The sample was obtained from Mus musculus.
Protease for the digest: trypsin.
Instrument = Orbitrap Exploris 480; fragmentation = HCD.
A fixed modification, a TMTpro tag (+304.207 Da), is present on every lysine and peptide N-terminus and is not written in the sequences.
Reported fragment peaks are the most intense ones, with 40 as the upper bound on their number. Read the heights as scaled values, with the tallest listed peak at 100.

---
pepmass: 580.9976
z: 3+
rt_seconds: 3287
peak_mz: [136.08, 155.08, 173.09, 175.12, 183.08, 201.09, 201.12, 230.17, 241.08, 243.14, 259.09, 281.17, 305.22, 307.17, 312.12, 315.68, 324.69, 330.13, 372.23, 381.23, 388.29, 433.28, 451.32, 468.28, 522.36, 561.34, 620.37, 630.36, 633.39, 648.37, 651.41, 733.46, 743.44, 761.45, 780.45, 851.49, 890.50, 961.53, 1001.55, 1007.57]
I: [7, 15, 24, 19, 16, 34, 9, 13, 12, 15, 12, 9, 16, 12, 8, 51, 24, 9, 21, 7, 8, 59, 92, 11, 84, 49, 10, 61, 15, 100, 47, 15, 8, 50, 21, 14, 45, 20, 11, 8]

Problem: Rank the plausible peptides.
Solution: QQSLEAEEAK (confidence 0.99)

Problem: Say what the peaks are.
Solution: 173.09 is internal EA-CO | 183.08 is internal EA-H2O | 201.09 is internal EA | 201.12 is internal SL | 241.08 is internal EE-H2O | 243.14 is internal LE | 259.09 is internal EE | 305.22 is cleaved tag | 312.12 is internal EAE-H2O | 330.13 is internal EAE | 433.28 is b1 | 451.32 is y1 | 522.36 is y2 | 561.34 is b2 | 620.37 is a3 | 630.36 is b3-H2O | 633.39 is y3-H2O | 648.37 is b3 | 651.41 is y3 | 733.46 is a4 | 743.44 is b4-H2O | 761.45 is b4 | 780.45 is y4 | 851.49 is y5 | 890.50 is b5 | 961.53 is b6